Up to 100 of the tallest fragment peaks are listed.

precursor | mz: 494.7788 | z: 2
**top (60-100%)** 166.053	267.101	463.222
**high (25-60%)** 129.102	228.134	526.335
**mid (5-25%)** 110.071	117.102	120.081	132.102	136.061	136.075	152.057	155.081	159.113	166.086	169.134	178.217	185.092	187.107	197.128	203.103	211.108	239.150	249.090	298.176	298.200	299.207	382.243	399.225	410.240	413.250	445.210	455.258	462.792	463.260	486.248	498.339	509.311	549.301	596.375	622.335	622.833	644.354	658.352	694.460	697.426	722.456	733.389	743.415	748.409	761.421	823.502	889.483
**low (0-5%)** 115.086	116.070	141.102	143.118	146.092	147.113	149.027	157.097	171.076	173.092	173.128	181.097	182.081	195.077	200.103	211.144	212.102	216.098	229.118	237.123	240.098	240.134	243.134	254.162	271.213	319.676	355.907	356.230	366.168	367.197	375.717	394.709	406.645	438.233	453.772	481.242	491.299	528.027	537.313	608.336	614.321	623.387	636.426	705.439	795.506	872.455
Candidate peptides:
1. VQKGIPVTM[Oxidation] - 99%
Formula: C43H77N11O13S | Calculated monoisotopic mass: 987.5423 Da | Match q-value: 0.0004 | Source protein: E3 ubiquitin-protein ligase RNF149 (RNF149, Q8NC42) | Protein positions: 175-183 | Precursor neutral mass: 987.543 Da | Residues whose order the peaks leave open: none
Explained peaks:
166.053	y1
169.134	int. PV-CO
197.128	int. PV
203.103	y2-CH4SO
211.108	b2-NH3
211.144	int. IP
228.134	b2
249.090	y2-H2O
267.101	y2
298.176	int. PVT
299.207	int. KGI
356.230	b3
366.168	y3
399.225	y4-CH4SO
413.250	b4
445.210	y4-H2O
463.222	y4
498.339	a5
509.311	b5-NH3
526.335	b5
623.387	b6
694.460	a7
697.426	y7-CH4SO
722.456	b7
743.415	y7-H2O
761.421	y7
795.506	a8
823.502	b8
872.455	y8-NH3
889.483	y8

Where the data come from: Origin (species): Homo sapiens. Sample conditions: extract: HLA-I bound peptides (immunoprecipitation). The samples were not digested with a protease. Fragmentation by HCD; spectra measured on Orbitrap Fusion Lumos.